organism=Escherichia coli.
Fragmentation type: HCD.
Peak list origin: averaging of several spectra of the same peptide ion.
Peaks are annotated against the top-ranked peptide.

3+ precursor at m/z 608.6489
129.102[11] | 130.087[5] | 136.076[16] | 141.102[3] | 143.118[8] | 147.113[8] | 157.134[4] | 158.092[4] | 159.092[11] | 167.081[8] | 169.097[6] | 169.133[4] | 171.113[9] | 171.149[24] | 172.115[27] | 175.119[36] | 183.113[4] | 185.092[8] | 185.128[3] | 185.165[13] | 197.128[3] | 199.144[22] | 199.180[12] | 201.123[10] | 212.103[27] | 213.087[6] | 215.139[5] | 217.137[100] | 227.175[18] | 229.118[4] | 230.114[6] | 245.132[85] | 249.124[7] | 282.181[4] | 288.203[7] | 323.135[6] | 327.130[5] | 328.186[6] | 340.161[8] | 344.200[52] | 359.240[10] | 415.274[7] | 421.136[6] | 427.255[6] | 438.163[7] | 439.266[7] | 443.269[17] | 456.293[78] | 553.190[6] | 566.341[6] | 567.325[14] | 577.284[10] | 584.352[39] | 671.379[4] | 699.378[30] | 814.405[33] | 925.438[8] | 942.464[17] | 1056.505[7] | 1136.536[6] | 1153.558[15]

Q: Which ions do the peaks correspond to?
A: [(217.137, "a2"), (245.132, "b2"), (456.293, "y4"), (344.200, "b3"), (584.352, "y5"), (175.119, "y1"), (814.405, "y7"), (699.378, "y6"), (212.103, "int(PN)"), (171.149, "int(VV-CO)"), (199.144, "int(VV)"), (942.464, "y8"), (443.269, "b4"), (1153.558, "y10"), (567.325, "y5-NH3"), (577.284, "y10++"), (359.240, "y3"), (201.123, "int(ID-CO)"), (925.438, "y8-NH3"), (340.161, "int(PNQ)"), (185.092, "int(DP-CO)"), (439.266, "y4-NH3"), (288.203, "y2"), (1056.505, "y9"), (415.274, "a4"), (328.186, "int(VID)"), (427.255, "int(VVID)"), (213.087, "int(DP)"), (1136.536, "y10-NH3"), (169.097, "int(PA)"), (327.130, "int(DPN)"), (229.118, "int(ID)"), (282.181, "int(PAL)"), (671.379, "b6"), (157.134, "int(AL-CO)"), (158.092, "y1-NH3"), (185.128, "int(AL)"), (141.102, "int(PA-CO)")]

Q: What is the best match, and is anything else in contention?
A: MLVVIDPNQDDQPALR
Certainty: 0.99

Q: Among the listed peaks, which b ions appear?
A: b2, b3, b4 and b6.

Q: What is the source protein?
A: Universal stress protein E (uspE, P0AAC0), residues 7 to 22.

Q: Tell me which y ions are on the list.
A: y1, y2, y3, y4, y5, y6, y7, y8, y9 and y10.

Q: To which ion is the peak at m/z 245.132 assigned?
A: The m/z 245.132 peak is b2, meaning the first 2 residues (ML), charge 1+.